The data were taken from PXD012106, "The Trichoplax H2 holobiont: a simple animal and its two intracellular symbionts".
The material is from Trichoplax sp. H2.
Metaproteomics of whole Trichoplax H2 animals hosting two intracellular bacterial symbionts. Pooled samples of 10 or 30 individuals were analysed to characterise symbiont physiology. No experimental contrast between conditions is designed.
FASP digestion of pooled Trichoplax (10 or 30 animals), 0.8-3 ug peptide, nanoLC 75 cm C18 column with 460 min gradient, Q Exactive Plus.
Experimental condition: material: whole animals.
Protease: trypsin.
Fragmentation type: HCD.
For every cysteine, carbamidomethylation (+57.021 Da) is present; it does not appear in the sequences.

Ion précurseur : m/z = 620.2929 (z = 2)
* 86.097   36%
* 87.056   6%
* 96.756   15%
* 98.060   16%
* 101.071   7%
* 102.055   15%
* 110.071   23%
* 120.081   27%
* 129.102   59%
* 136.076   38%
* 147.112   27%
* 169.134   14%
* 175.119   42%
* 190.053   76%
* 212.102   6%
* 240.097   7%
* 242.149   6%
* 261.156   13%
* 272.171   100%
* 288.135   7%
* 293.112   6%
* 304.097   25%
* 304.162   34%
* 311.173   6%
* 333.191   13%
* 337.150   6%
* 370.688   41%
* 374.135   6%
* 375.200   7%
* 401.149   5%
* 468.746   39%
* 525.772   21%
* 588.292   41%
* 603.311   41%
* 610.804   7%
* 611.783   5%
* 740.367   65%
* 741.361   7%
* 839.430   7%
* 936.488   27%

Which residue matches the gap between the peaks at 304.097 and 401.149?
Between the peaks lies a gap of 97.052, matching proline (P), for which the residue mass is 97.053.

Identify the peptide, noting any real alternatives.
1. [Acetyl]-M[Oxidation]NPVHGIEER 99%

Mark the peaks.
86.097 immonium L/I; 87.056 immonium N; 102.055 immonium E; 110.071 immonium H; 175.119 y1; 190.053 b1; 212.102 NP internal; 240.097 b2-CH4SO; 304.097 b2; 304.162 y2; 311.173 NPV internal; 337.150 b3-CH4SO; 370.688 y6^2; 401.149 b3; 468.746 y8^2; 525.772 y9^2; 588.292 prec-CH4SO^2; 603.311 y5; 611.783 prec-NH3^2; 740.367 y6; 839.430 y7; 936.488 y8

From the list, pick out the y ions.
y1, y2, y5, y6, y7, y8 and y9.

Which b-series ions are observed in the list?
b1, b2 and b3.

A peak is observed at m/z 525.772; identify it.
What appears at m/z 525.772 is y9^2, namely the last 9 residues (NPVHGIEER), charge 2+.